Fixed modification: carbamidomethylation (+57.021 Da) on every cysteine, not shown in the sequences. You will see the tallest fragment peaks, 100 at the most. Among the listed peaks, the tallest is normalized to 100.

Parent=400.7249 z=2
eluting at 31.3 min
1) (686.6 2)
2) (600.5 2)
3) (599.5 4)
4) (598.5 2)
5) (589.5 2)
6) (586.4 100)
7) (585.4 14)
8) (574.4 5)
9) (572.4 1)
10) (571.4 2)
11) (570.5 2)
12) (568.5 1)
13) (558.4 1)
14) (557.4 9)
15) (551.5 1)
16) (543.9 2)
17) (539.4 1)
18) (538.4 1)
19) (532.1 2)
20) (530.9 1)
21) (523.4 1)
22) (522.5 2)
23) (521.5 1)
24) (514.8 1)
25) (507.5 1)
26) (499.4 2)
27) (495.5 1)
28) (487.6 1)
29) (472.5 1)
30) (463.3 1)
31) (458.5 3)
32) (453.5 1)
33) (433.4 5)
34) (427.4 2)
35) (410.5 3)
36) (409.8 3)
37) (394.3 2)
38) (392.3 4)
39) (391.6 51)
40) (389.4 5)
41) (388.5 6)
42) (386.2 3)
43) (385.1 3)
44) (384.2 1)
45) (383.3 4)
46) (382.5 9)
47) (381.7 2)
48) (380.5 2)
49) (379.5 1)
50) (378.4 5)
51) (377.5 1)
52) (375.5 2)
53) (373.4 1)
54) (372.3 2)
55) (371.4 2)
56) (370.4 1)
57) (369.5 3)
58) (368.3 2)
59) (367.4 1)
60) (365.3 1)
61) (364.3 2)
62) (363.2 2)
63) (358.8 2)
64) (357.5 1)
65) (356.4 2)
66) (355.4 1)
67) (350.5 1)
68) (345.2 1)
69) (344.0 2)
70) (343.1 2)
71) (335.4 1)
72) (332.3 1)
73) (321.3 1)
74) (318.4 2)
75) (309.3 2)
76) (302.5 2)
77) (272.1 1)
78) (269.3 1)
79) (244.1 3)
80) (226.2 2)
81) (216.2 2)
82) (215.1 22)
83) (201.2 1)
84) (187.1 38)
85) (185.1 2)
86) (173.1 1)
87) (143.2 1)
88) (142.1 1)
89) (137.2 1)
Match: TISMVNK(+8.01), fairly high
Modifications: a heavy SILAC label on K7; Formula: C27[13C]6H61N7[15N]2O11S; Bonds covered: 3 of 6; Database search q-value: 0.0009; Protein match: Methionine--tRNA ligase (metG, P67578); Protein positions: 371-377; Protein's organism: Staphylococcus aureus; Precursor neutral mass: 799.435 Da
Explained peaks:
mz,ion
187.1,a2
215.1,b2
368.3,y3
391.6,p-H2O 2+
433.4,b4
499.4,y4
586.4,y5

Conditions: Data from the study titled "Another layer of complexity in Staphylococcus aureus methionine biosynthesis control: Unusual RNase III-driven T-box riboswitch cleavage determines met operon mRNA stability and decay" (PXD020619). Taxonomy: Staphylococcus aureus subsp. aureus str. Newman. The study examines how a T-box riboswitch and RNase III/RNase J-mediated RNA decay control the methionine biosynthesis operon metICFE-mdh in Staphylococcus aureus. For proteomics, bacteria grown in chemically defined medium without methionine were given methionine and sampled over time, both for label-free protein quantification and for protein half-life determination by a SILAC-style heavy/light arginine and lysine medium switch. The enzyme used for digestion was trypsin. Fragmentation by CID. Fragment masses are of low resolution, good to about 0.5 m/z.